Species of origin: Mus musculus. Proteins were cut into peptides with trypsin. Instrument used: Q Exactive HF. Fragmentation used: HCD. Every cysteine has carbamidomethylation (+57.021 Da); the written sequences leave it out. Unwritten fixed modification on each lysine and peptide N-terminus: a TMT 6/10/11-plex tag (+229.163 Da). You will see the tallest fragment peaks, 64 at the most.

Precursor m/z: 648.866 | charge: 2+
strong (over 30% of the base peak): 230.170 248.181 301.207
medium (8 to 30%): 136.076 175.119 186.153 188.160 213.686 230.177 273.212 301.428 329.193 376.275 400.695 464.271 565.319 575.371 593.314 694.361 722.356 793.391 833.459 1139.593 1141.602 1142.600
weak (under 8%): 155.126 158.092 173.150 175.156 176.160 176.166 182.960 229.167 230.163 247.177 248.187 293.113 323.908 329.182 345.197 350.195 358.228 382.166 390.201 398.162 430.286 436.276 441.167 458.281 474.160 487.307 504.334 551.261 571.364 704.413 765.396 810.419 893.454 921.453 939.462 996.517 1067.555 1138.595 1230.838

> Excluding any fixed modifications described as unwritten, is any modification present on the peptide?
None to report.

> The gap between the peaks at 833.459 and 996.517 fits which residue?
gap=163.058; residue=tyrosine (Y); residue mass=163.063

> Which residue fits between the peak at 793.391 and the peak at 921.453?
The match is glutamine (Q): gap 128.062, residue mass 128.059.

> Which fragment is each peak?
* 376.275 = y1
* 504.334 = y2
* 575.371 = y3
* 704.413 = y4
* 833.459 = y5
* 996.517 = y6
* 301.207 = b1
* 464.271 = b2
* 593.314 = b3
* 722.356 = b4
* 793.391 = b5
* 921.453 = b6
* 487.307 = y2-NH3
* 273.212 = a1
* 436.276 = a2
* 565.319 = a3
* 694.361 = a4
* 765.396 = a5
* 893.454 = a6
* 136.076 = imm(Y)
* 230.170 = tag ion

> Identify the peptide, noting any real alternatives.
AYEEAQK
Confidence: high

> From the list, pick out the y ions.
y1, y2, y3, y4, y5 and y6.